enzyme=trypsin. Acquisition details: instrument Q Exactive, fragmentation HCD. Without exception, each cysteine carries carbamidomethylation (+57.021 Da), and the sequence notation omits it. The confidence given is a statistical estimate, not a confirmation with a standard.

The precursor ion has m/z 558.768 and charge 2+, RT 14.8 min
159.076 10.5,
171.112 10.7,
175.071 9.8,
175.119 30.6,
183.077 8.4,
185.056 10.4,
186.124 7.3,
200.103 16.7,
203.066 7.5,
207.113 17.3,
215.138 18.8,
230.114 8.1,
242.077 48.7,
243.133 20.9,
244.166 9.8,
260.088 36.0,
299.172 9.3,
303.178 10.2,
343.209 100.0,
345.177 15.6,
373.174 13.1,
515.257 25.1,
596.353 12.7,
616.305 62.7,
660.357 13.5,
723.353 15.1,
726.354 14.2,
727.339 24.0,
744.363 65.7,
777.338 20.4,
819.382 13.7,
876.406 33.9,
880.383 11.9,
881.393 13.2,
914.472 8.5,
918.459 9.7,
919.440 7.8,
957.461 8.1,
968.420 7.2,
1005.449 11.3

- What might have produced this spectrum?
  - DSGLQTGDPAR | 99%

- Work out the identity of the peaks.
  y3 343.209
y7 744.363
y6 616.305
b3-18 242.077
b3 260.088
y1 175.119
y5 515.257
y7-17 727.339
a4 345.177
y7-18 726.354
b4 373.174
internal GL 171.112
internal TG 159.076
b2-18 185.056
a2 175.071
internal GLQ 299.172
y9 914.472
internal QT 230.114
b2 203.066

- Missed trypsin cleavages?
  No missed cleavages.

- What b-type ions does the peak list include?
  b2, b3 and b4.